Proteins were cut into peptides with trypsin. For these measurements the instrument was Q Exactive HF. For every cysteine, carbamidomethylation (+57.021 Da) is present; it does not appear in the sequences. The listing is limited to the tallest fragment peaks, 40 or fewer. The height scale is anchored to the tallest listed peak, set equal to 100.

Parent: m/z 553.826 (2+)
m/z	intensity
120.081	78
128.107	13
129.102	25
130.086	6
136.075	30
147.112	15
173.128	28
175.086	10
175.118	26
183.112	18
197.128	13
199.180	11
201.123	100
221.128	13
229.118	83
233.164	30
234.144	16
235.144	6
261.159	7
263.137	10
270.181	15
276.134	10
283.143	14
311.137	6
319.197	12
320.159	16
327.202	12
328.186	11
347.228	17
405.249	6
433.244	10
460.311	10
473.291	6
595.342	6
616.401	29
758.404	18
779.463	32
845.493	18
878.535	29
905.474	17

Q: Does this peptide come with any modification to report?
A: None.

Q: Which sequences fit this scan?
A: VEVYGVLISK
Estimated probability: 99%

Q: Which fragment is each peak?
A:
- 129.102: y1-H2O
- 130.086: y1-NH3
- 136.075: imm(Y)
- 147.112: y1
- 201.123: a2
- 229.118: b2
- 234.144: y2
- 235.144: internal-VY-CO
- 263.137: internal-VY
- 270.181: internal-GVL
- 320.159: internal-VYG
- 328.186: b3
- 347.228: y3
- 433.244: internal-YGVL
- 460.311: y4
- 616.401: y6
- 779.463: y7
- 878.535: y8

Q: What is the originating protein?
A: Receptor-type tyrosine-protein phosphatase F (ptprf, A0A2B4RC78), residues 603 to 612 (not unique: other genes encoding it, 1).

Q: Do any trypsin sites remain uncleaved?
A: There are none.

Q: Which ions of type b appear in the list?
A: b2 and b3.